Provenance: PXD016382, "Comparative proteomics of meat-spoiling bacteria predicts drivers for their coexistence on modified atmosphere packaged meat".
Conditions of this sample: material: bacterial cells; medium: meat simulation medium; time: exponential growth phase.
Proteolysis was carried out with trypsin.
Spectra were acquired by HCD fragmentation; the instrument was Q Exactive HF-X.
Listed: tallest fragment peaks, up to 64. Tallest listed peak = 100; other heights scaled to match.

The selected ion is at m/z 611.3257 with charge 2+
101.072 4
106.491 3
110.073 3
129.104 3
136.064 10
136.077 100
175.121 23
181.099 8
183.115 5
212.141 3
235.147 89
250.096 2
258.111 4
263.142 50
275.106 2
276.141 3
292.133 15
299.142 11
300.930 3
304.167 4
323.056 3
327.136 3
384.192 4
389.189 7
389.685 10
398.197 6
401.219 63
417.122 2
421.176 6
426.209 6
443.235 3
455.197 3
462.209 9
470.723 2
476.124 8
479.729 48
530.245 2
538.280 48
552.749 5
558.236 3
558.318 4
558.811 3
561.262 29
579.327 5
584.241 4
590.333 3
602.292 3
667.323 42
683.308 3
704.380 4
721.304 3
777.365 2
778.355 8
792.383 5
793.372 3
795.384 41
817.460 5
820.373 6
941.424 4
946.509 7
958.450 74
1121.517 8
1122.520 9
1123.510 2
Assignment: M[+15.9949]KELNSSQIR
Chance of being right: 0.90
Modifications: oxidation on M1; Monoisotopic mass: 1220.6183 Da; Mass error: +15.2 ppm; Bonds covered: 5 of 9; Observed mass: 1220.637 Da; Order not fixed by the main ion series: M1-K2, S6-I9
Fragment ions:
175.121,y1
590.333,y5
704.380,y6
817.460,y7
946.509,y8
276.141,b2
212.141,b2-CH4SO
579.327,parent-CH4SO++
101.072,immonium Q
Further peaks fit a co-eluting peptide: VYYQEHPER/2 at m/z 610.80, with b2 263.142, y2 304.167, y3 401.219, b3 426.209, y4 538.280, y5 667.323, b5 683.308, y6 795.384, b6 820.373, y7 958.450, y8 1121.517